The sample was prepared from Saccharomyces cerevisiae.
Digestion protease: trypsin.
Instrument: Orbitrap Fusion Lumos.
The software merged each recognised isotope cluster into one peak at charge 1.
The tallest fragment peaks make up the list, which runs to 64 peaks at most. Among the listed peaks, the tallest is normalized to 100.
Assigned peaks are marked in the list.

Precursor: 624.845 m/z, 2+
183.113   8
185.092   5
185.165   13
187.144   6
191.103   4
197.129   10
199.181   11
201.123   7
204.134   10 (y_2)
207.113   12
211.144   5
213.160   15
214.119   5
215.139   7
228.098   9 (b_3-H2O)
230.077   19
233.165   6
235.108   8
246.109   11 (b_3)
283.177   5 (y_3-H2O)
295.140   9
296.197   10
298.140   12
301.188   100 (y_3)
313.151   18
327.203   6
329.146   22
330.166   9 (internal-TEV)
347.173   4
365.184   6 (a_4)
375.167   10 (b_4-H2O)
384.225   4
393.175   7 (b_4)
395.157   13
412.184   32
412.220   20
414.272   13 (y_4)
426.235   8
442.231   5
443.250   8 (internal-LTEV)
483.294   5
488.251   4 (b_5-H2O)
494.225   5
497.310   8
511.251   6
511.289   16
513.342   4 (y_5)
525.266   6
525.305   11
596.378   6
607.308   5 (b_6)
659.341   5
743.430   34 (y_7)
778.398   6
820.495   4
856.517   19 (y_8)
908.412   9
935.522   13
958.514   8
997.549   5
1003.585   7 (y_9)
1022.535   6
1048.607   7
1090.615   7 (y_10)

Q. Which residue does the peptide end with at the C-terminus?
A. Residue: lysine (K).

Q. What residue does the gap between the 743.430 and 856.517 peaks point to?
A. gap=113.087; residue=leucine or isoleucine (L/I); residue mass=113.084

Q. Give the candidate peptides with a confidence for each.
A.
1. SASFLTEVIPGK	99%

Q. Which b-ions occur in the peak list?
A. b3, b4 and b6.

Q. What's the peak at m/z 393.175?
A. The signal at m/z 393.175 is annotated b_4: the first 4 residues (SASF), charge 1+.